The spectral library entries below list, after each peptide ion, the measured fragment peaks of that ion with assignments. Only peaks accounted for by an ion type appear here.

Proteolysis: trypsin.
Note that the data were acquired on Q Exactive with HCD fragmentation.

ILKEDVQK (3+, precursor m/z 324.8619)
	72.081/0.17 imm V
	74.061/0.03 y1++
	84.045/0.07 imm E-H2O
	84.081/0.19 imm K-NH3
	86.097/1.00 imm L/I
	88.040/0.04 imm D
	101.071/0.05 imm Q
	129.102/0.55 y1-H2O
	130.086/0.06 y1-NH3
	147.113/0.11 y1
	199.181/0.03 a2
	258.144/0.05 y2-NH3
	275.171/0.03 y2
	365.192/0.06 y6-NH3++
	373.704/0.09 y6++
	374.240/0.03 y3
	430.245/0.12 y7++
	489.265/0.03 y4
	600.297/0.03 y5-H2O
	618.307/0.16 y5
	746.400/0.05 y6
Posterior probability: 0.99

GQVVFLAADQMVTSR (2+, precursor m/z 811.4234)
	120.081/0.23 imm F
	157.133/0.06 int(LA-CO)
	169.061/0.13 b2-NH3
	173.128/0.10 int(VT-CO)
	175.119/0.19 y1
	185.128/0.06 int(LA)
	186.087/0.88 b2
	199.144/0.07 int(VV)
	201.123/0.09 int(VT)
	228.134/0.07 int(QV)
	233.165/0.07 int(FL-CO)
	247.144/0.08 int(VF)
	261.160/0.09 int(FL)
	262.151/0.07 y2
	285.155/0.88 b3
	346.212/0.08 int(VVF)
	356.228/0.07 a4
	363.199/0.26 y3
	384.224/0.18 b4
	462.269/0.11 y4
	503.300/0.06 a5
	531.292/0.11 b5
	593.310/0.09 y5
	644.380/0.08 b6
	721.363/0.25 y6
	836.391/0.32 y7
	907.430/0.68 y8
	978.466/1.00 y9
	1091.550/0.59 y10
	1238.619/0.86 y11
	1337.688/0.29 y12
	1436.759/0.08 y13
Posterior probability: 0.99

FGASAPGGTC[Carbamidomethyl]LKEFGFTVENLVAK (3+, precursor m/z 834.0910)
	177.102/0.04 a2
	205.097/0.24 b2
	218.150/0.07 y2
	276.134/0.12 b3
	287.134/0.07 int(GASA)
	317.218/0.05 y3
	345.155/0.24 b4-H2O
	363.166/0.08 b4
	406.208/0.10 a5
	416.192/0.12 b5-H2O
	434.203/0.12 b5
	673.397/0.05 y6
	772.461/0.05 y7
	873.509/0.08 y8
	985.505/0.08 y18++
	1025.024/0.05 y19-H2O++
	1034.034/1.00 y19++
	1069.553/0.12 y20++
	1077.598/0.11 y10
	1113.069/0.10 y21++
	1177.099/0.04 y23++
	1177.596/0.08 b23++
	1224.660/0.07 y11
	1353.707/0.06 y12
Posterior probability: 0.99

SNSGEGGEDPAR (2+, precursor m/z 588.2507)
	102.055/0.08 imm E
	115.050/0.04 int(GG)
	145.061/0.07 int(SG)
	174.087/0.09 a2
	175.119/0.26 y1
	185.055/0.11 b2-NH3
	187.071/0.04 int(GE)
	202.082/0.75 b2
	244.092/0.06 int(GEG)
	246.155/0.11 y2
	256.092/0.03 int(SGE-H2O)
	261.117/0.04 a3
	271.104/0.06 b3-H2O
	272.087/0.03 b3-NH3
	274.104/0.15 int(SGE)
	289.114/0.18 b3
	301.113/0.08 int(GEGG)
	326.178/0.03 y3-NH3
	328.123/0.08 b4-H2O
	329.106/0.12 b4-NH3
	343.208/0.75 y3
	457.168/0.06 b5-H2O
	458.155/0.03 b5-NH3
	458.234/0.18 y4
	475.176/0.03 b5
	478.707/0.14 y10-H2O++
	644.299/0.21 y6
	701.320/1.00 y7
	830.362/0.24 y8
	887.382/0.41 y9
	974.413/0.47 y10
Posterior probability: 0.99

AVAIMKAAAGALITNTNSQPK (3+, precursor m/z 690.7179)
	143.118/0.27 a2
	147.113/0.07 y1
	157.133/0.09 int(AI-CO)
	171.113/0.21 b2
	185.128/0.09 int(AI)
	187.144/0.06 int(IT-CO)
	197.128/0.07 int(IT-H2O)
	215.139/0.11 int(IT)
	216.097/0.13 int(TN)
	226.154/0.05 y2-H2O
	242.149/0.21 b3
	244.165/0.29 y2
	327.238/0.05 a4
	355.233/0.08 b4
	459.256/0.09 y4
	478.273/0.13 b11++
	486.276/0.06 b5
	573.299/0.13 y5
	674.345/0.23 y6
	771.357/0.08 y7-NH3
	788.388/0.41 y7
	827.483/0.12 b9
	871.421/0.10 y8-H2O
	872.410/0.22 y8-NH3
	884.510/0.15 b10
	889.437/1.00 y8
	950.515/0.05 y19++
	955.539/0.58 b11
	984.501/0.06 y9-H2O
	985.500/0.08 y9-NH3
	1002.521/0.30 y9
	1068.623/0.44 b12
	1115.608/0.05 y10
Posterior probability: 0.99